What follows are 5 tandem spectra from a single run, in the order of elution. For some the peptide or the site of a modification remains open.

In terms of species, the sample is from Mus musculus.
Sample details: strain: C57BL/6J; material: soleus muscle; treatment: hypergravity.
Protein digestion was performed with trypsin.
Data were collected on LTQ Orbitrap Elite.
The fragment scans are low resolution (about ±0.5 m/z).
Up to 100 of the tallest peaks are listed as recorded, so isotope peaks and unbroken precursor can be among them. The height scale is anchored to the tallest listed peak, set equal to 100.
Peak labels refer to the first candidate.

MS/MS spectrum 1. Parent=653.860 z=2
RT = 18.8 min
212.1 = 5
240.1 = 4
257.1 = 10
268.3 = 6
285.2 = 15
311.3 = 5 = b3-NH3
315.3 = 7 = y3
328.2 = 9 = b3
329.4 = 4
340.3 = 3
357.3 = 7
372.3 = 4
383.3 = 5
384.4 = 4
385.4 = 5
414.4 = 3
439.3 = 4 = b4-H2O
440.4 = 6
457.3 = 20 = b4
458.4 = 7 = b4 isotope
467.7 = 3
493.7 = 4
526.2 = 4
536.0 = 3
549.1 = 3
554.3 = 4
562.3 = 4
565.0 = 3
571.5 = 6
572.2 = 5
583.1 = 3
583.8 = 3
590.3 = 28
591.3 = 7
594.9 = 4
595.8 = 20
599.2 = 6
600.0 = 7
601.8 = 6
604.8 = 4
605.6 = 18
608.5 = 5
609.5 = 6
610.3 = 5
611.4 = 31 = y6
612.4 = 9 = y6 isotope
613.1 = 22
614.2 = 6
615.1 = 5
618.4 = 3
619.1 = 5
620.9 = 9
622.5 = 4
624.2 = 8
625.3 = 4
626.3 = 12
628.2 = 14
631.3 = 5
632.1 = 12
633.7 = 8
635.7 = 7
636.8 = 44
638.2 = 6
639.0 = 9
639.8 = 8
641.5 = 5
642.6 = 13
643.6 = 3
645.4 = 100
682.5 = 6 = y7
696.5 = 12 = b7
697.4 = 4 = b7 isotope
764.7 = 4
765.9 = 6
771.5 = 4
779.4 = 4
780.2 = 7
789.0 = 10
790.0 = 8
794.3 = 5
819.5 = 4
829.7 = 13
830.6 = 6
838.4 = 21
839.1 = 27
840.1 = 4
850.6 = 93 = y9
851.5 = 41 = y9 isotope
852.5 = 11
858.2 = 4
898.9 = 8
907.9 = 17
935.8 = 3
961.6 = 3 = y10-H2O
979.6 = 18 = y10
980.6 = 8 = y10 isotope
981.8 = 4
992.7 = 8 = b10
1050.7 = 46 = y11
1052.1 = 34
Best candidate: AK(+57.02)AEPAAPQAPAK (confidence 70%)

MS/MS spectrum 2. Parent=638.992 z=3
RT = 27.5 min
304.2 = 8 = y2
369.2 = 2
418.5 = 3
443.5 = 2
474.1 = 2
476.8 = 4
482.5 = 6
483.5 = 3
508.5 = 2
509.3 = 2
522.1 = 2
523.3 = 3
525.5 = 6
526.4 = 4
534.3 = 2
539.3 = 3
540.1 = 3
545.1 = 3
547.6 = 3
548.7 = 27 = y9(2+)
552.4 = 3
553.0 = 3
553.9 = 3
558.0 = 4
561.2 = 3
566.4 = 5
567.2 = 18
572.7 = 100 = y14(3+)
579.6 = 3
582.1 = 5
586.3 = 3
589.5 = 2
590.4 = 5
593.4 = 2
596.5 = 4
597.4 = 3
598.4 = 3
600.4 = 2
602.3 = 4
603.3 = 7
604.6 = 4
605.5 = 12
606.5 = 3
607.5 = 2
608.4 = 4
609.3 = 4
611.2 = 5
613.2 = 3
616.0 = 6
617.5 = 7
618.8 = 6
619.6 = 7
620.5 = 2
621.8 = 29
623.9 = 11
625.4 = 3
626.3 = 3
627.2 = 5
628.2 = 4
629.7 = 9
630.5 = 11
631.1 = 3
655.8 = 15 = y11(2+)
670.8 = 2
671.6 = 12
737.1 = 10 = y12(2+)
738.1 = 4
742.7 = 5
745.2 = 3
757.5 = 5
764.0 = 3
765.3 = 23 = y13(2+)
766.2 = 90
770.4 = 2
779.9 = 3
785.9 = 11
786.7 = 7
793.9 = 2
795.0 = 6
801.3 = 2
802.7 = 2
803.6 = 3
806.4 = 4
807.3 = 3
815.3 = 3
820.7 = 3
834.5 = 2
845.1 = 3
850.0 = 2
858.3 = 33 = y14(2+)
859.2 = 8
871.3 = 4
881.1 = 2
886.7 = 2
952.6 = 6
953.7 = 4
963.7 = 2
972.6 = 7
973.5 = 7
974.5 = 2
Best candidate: SIK(+57.02)GYTLPPHC(+57.02)SRGER (confidence 30%) / (+57.02)-SIKGYTLPPHC(+57.02)SRGER (confidence 10%)

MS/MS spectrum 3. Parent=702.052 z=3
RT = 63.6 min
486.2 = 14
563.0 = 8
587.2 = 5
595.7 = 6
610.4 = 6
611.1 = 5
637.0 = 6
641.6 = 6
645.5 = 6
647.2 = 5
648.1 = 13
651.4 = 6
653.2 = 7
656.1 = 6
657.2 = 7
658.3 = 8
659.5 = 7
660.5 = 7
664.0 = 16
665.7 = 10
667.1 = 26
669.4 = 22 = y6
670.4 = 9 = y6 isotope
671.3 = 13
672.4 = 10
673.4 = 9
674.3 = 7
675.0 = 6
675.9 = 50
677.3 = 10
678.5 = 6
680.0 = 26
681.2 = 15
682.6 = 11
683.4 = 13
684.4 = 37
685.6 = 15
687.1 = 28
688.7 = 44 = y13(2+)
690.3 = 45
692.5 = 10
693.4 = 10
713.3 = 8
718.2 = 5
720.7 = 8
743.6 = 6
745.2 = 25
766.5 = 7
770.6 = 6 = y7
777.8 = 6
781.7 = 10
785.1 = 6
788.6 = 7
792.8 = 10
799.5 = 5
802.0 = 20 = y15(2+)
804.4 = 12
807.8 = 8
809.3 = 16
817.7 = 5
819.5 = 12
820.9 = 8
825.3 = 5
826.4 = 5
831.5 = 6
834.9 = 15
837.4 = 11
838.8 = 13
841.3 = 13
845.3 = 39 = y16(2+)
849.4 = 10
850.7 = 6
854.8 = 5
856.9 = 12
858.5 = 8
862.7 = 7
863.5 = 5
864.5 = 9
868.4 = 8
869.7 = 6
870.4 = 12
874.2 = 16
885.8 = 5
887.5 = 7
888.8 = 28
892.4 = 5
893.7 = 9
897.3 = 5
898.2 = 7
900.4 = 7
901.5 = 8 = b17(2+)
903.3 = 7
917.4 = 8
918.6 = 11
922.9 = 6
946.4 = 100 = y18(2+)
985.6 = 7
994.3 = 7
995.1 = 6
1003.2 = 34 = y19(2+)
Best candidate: VNNSSLIGVGYTQ(+0.98)TLRPGVK (confidence 40%) / VNN(+0.98)SSLIGVGYTQTLRPGVK (confidence 25%) / VN(+0.98)NSSLIGVGYTQTLRPGVK (confidence 10%)

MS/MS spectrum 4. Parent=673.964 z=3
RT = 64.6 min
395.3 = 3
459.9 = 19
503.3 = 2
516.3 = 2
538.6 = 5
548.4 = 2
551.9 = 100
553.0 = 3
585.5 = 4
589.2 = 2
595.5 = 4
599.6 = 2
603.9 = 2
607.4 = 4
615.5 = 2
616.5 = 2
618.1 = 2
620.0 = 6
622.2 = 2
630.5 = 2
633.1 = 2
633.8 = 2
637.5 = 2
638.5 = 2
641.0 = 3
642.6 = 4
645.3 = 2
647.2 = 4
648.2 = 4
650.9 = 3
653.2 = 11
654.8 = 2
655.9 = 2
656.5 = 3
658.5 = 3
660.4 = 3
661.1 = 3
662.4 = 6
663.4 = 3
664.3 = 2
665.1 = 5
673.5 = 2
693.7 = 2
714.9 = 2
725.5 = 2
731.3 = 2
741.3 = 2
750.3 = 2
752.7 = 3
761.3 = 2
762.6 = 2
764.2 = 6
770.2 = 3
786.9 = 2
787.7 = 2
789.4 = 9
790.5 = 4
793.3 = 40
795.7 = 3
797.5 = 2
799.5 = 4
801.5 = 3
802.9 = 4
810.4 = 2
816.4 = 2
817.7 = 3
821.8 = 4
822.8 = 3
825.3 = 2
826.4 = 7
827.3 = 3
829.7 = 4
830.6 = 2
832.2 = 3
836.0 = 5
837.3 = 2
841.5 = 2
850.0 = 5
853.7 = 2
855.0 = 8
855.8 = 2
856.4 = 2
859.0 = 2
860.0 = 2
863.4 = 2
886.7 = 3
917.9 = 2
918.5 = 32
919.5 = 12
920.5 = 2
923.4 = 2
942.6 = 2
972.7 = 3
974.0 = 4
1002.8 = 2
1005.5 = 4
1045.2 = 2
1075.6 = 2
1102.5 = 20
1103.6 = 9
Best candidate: no peptide assigned

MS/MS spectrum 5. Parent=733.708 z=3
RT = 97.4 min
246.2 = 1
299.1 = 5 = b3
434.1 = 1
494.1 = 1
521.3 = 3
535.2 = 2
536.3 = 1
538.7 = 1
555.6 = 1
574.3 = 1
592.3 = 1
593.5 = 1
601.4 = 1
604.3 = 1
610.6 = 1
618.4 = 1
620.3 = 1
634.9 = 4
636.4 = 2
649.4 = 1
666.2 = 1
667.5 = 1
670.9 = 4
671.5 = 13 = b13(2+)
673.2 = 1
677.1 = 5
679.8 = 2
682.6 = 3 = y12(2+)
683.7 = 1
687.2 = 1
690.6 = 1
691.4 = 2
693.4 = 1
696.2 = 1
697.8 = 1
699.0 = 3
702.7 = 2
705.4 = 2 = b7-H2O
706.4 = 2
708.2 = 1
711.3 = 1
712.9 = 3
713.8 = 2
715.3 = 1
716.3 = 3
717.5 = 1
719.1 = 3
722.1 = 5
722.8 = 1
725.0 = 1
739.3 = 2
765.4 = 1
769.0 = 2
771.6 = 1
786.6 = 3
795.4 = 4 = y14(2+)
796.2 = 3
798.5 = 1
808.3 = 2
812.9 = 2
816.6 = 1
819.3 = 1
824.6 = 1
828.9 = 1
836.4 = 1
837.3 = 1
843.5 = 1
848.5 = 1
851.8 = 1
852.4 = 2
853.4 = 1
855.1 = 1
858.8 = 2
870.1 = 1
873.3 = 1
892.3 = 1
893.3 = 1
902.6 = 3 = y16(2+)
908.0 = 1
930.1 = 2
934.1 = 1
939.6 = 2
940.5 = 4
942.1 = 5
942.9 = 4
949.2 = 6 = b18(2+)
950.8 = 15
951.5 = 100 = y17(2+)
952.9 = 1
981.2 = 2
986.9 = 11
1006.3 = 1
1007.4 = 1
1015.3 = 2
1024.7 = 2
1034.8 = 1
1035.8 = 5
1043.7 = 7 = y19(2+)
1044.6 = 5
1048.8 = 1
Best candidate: IGQPTLLLYVDAGAETMTQR with a sodium ion in place of a proton (+21.982 Da) (unlocalised) (confidence 90%)